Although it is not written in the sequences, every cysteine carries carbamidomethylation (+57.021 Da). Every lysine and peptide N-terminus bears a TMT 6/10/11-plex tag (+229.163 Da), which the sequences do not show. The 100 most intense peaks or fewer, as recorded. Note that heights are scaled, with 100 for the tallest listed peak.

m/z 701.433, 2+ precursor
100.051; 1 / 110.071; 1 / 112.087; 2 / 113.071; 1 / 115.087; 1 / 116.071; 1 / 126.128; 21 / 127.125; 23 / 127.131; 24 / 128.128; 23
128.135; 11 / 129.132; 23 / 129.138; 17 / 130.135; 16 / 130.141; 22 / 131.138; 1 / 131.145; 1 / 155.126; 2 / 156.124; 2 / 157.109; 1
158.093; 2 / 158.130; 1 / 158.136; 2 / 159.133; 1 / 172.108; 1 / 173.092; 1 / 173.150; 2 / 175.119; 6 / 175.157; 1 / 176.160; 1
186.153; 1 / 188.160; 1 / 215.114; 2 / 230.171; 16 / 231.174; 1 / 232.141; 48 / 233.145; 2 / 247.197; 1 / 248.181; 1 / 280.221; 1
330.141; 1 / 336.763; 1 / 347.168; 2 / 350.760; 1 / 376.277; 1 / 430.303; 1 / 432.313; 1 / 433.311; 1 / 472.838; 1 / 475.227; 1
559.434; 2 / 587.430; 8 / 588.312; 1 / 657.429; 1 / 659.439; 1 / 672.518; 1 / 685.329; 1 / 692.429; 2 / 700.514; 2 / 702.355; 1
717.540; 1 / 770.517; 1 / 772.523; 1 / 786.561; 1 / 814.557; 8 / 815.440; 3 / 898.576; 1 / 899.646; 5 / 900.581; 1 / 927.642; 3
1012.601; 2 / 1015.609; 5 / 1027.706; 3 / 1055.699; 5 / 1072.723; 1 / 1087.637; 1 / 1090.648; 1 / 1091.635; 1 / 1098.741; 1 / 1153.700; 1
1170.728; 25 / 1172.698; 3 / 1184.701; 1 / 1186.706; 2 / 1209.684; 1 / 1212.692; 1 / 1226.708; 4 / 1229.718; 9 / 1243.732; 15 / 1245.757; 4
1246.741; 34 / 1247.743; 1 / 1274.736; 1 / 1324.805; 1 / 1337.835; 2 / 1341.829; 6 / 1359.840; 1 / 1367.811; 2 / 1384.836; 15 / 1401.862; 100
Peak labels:
| m/z | ion |
|---|---|
| 175.119 | y1 +R |
| 232.141 | y2 +G |
| 347.168 | y3 +D |
| 475.227 | y4 +Q |
| 588.312 | y5 +L |
| 815.440 | y7 +LN |
| 587.430 | b1 +K |
| 814.557 | b3 +LN |
| 927.642 | b4 +L |
| 1055.699 | b5 +Q |
| 1170.728 | b6 +D |
| 157.109 | y1-H2O |
| 158.093 | y1-NH3 |
| 215.114 | y2-NH3 |
| 330.141 | y3-NH3 |
| 685.329 | y6-NH3 |
| 1153.700 | b6-NH3 |
| 559.434 | a1 |
| 672.518 | a2 |
| 786.561 | a3 |
| 899.646 | a4 |
| 1027.706 | a5 |
| 692.429 | parent-H2O^2 |
| 1401.862 | parent |
| 112.087 | imm R-NH3 |
| 230.171 | whole tag |
| 126.128 | tag reporter |
| 127.125 | tag reporter |
| 127.131 | tag reporter |
| 128.128 | tag reporter |
| 128.135 | tag reporter |
| 129.132 | tag reporter |
| 129.138 | tag reporter |
| 130.135 | tag reporter |
| 130.141 | tag reporter |
| 131.138 | tag reporter |
| 131.145 | tag reporter |
| 231.174 | whole tag isotope |
| 233.145 | y2 isotope |
Candidates:
- KLNLQDGR: very strong, 99%
Modified residues: only the fixed ones | Matched intensity: 75% | Bond coverage: 6 of 7 | Residues the ladder does not order: L2-N3

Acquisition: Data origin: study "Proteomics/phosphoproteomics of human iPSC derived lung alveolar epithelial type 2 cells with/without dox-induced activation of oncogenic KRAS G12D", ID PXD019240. Sample organism: Homo sapiens. The protein sample was treated with trypsin for digestion. Spectra from Q Exactive HF-X. Peaks come from MaxQuant's processed lists, in which most multiply charged fragments are given as 1+.